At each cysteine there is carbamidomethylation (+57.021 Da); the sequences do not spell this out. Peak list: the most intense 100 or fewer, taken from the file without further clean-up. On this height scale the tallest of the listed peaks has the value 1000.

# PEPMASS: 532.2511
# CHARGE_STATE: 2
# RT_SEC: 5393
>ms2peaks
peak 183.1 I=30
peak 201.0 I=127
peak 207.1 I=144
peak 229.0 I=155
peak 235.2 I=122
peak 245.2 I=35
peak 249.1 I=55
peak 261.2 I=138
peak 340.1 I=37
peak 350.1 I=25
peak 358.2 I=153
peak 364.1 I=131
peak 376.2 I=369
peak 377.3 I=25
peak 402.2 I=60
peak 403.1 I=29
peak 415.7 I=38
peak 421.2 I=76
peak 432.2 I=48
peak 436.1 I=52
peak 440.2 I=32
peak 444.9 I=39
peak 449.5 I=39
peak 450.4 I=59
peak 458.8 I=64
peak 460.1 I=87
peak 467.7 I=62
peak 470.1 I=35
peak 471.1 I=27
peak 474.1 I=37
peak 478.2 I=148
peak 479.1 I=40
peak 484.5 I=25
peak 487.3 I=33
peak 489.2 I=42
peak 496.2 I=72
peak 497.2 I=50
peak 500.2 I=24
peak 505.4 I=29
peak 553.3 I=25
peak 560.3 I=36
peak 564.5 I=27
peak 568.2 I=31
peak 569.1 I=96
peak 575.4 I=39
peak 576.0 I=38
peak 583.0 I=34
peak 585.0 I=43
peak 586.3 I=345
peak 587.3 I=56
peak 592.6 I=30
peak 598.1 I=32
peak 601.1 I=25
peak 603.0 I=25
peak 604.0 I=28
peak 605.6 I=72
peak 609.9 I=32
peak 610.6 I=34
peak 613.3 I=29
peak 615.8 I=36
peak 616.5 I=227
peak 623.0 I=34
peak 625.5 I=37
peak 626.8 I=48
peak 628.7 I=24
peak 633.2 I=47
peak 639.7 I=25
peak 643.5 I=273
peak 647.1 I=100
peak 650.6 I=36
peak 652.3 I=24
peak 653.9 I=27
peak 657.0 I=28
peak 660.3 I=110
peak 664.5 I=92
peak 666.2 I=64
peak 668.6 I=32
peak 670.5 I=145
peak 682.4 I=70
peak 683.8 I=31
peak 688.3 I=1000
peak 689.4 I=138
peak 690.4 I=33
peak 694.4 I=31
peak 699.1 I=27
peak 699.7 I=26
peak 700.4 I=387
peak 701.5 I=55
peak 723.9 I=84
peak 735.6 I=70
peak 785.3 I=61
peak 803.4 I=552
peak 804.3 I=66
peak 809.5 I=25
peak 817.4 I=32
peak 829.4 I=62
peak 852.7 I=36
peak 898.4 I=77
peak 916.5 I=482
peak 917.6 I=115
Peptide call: AYEGGPIDLE (confidence 99%)
Modifications: none; Chemical formula: C47H70N10O18; Precursor mass error: +0.6 ppm; Explained intensity: 58%; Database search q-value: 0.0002; Protein match: Aconitate hydratase, mitochondrial (SPAC24C9.06c, O13966); Residues: 139-148; Stretches of unproven order: A1-Y2
Peak annotations: y2 261.2, y3 376.2, y4 489.2, y5 586.3, y6 643.5, y7 700.4, y8 829.4, b2 235.2, b3 364.1, b4 421.2, b5 478.2, b6 575.4, b7 688.3, b8 803.4, b9 916.5, y3-H2O 358.2, y7-H2O 682.4, b9-H2O 898.4, a2 207.1, y3 iso1 377.3, b5 iso1 479.1, y5 iso1 587.3, b7 iso1 689.4, y7 iso1 701.5, b8 iso1 804.3, b9 iso1 917.6

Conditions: Source species: Schizosaccharomyces pombe OY26. The sample: strain: oy26; material: whole cell lysate; extract: in-gel digest with GluC. The proteins had been digested by Glu-C. Tandem mass spectra were obtained on LTQ Orbitrap Elite by means of CID fragmentation. The fragment scans are low resolution (about ±0.5 m/z).